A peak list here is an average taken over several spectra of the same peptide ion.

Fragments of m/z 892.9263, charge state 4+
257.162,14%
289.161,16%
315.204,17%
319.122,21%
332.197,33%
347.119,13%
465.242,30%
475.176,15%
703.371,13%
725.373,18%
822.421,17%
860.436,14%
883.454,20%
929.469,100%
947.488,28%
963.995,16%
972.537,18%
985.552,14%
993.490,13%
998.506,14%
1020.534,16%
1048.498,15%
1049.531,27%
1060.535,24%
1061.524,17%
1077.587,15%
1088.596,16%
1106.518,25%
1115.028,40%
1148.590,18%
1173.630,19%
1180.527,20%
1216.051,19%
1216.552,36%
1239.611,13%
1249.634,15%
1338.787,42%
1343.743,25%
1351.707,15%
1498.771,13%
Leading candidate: C[+57.0215]WQLGDAN[+0.9840]PILFIHDVGAGGLSN[+0.9840]AMPELVSDGGR (60%)
Marked peaks:
mz,ion
289.161,y3
703.371,y7
929.469,y9
465.242,y9^2
1060.535,y10
347.119,b2
475.176,b3
319.122,a2
1061.524,y10 M+1

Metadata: The sample under study is from Escherichia coli. Precursors were fragmented using HCD.